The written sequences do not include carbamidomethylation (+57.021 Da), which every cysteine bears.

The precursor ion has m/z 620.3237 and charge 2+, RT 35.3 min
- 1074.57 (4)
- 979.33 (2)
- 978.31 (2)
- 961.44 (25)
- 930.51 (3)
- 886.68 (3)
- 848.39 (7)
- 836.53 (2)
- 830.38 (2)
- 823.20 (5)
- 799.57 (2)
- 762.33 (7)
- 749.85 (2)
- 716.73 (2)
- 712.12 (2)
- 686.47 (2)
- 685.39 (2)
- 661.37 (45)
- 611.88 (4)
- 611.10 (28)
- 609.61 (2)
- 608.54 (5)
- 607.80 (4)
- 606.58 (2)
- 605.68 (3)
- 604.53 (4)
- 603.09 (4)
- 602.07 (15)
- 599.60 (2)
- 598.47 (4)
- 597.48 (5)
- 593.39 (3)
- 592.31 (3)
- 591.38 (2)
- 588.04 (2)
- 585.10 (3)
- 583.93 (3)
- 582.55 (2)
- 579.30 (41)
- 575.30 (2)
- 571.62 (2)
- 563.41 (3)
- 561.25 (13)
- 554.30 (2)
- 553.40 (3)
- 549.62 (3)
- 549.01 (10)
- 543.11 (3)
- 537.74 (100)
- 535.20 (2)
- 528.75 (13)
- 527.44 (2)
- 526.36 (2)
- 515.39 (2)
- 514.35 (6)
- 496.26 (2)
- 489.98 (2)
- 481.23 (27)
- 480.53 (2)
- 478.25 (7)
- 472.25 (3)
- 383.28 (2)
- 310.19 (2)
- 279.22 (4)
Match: HTAPATPGDLLF - 0.99
Mods: none
Calculated monoisotopic mass: 1238.6295 Da
Error: +2.7 ppm
Intensity explained: 69%
Protein match: Dye-decolorizing peroxidase (dyp, I6Y4U9)
Location: 91-102
Taxon: Mycobacterium tuberculosis
Specificity: one end was not made by the enzyme
Ion assignments: 279.22 y2 +LF | 661.37 y6 | 762.33 y7 +T | 930.51 y9 +PA | 478.25 b5 | 579.30 b6 +T | 848.39 b9 +PGD | 961.44 b10 +L | 481.23 b10²⁺ | 1074.57 b11 +L | 537.74 b11²⁺ | 561.25 b6-H2O | 528.75 b11-H2O²⁺ | 611.10 precursor-H2O²⁺

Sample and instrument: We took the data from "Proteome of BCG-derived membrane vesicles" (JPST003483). The material is from Mycobacterium tuberculosis variant bovis BCG. Sample conditions: strain: BCG; material: membrane vesicles; extract: SDS-PAGE in-gel tryptic digest. Proteolysis: trypsin. The mass spectrometer was LTQ Orbitrap Velos Pro. Fragment tolerance: 0.5 m/z.